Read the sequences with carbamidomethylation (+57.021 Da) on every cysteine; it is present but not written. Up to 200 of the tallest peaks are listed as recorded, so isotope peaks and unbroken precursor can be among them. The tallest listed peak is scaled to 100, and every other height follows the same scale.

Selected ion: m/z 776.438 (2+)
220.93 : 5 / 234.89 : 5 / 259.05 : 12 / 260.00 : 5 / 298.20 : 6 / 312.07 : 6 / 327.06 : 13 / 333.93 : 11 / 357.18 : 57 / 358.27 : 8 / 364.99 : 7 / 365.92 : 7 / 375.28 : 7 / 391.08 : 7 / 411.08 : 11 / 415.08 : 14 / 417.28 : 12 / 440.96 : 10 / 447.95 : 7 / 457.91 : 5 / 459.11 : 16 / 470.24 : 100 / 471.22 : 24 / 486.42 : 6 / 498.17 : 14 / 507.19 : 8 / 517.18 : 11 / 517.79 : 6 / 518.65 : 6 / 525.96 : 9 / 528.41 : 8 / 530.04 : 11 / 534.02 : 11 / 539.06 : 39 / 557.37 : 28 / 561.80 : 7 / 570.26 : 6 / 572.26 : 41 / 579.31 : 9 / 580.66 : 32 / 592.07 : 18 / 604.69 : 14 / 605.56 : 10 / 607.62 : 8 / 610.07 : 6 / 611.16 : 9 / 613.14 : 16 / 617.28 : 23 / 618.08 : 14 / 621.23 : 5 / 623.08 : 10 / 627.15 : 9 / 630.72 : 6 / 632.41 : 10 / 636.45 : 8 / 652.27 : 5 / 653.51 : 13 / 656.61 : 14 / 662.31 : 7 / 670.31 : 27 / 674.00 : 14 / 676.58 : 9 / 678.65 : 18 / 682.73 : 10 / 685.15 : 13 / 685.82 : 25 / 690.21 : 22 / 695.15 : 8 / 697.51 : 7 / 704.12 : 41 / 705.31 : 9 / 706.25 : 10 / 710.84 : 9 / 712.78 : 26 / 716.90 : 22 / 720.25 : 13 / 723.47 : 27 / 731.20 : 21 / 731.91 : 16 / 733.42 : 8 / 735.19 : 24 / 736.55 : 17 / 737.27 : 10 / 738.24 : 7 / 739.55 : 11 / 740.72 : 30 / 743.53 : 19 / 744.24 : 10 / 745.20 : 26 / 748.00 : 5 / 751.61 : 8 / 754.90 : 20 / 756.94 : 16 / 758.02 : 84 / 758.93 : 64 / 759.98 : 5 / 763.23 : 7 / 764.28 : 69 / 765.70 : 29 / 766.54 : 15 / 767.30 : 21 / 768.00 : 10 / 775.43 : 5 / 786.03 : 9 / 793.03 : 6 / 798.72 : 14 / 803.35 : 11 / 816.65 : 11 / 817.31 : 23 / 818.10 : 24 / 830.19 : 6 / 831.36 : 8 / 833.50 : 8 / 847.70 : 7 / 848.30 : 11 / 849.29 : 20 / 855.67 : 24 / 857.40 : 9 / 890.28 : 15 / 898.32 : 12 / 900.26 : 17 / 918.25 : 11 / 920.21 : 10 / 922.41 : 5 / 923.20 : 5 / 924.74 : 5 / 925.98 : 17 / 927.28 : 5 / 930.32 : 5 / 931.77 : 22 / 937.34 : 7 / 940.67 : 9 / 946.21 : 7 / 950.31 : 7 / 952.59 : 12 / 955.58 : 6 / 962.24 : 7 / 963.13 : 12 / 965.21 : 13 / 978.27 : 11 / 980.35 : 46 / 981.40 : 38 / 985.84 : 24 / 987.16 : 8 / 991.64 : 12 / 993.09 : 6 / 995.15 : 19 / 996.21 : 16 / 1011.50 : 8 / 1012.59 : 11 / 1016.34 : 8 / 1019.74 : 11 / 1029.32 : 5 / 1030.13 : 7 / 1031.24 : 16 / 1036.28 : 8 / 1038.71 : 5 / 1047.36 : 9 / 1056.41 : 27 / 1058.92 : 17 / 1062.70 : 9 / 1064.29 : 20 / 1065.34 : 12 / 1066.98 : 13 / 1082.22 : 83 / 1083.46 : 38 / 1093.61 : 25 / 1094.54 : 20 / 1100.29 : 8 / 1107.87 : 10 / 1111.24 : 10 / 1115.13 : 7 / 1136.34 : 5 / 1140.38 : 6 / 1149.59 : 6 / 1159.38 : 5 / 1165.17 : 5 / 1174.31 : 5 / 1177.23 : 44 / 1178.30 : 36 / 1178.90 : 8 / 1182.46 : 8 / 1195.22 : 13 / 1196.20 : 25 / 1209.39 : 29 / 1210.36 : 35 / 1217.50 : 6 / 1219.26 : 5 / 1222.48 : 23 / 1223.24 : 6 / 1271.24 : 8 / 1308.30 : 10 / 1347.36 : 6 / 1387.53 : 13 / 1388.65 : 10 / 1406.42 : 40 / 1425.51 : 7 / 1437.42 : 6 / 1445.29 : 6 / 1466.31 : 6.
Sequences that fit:
1. SLEQ(+0.98)IYLFSLPIK (0.98)
PTMs: deamidation on Q4; Formula: C75H118N14O21; Theoretical neutral mass: 1550.8596 Da; Explained intensity: 20%; Backbone bonds with an ion: 8 of 12; Precursor neutral mass: 1550.861 Da; Order not shown by the fragments: S1-E3, P11-K13
Ions assigned: y3 (357.18) | y4 (470.24) | y5 (557.37) | y6 (704.12) | y7 (817.31) | y8 (980.35) | y9 (1093.61) | y10 (1222.48) | b4 (459.11) | b5 (572.26) | b6 (735.19) | b7 (848.30) | b9 (1082.22) | b3-H2O (312.07) | b7-NH3 (831.36) | parent-H2O(2+) (767.30) | y3+i (358.27) | y4+i (471.22) | y6+i (705.31) | y9+i (1094.54)

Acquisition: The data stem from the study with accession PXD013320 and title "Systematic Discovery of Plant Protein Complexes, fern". The sample analysed here came from Ceratopteris richardii. Conditions of this sample: run type: fraction series; material: frond extract; extract: native extract, size exclusion chromatography. Proteolysis: trypsin. Instrument: Orbitrap Fusion. Expect fragment mass errors of up to 0.5 m/z.